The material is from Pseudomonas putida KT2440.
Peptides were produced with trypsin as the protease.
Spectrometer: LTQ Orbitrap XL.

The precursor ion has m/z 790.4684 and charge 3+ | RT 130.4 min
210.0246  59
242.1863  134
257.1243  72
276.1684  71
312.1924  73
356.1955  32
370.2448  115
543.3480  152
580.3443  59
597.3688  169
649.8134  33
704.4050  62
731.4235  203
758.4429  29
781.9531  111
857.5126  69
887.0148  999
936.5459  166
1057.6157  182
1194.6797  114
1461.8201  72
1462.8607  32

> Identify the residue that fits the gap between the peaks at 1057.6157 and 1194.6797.
The distance between the peaks is 137.0640, which fits the residue mass of histidine (H), 137.0589.

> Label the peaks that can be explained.
543.3480 y5, 758.4429 y7 +SQ, 857.5126 y8 +V, 1057.6157 y10 +SI, 1194.6797 y11 +H, 1461.8201 y14 +PVA, 731.4235 y14²⁺, 781.9531 y15²⁺ +T, 887.0148 y17²⁺ +PI, 936.5459 y18²⁺ +V, 242.1863 b2 +LK, 370.2448 b3 +Q, 597.3688 b5 +QV, 580.3443 b5-NH3, 257.1243 int. QQ, 312.1924 int. PIT

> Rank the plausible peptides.
LKQQVPITPVAHSIVSQPLSVK (high)

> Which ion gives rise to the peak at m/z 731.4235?
That peak, m/z 731.4235, is y14²⁺: the last 14 residues (PVAHSIVSQPLSVK), charge 2+.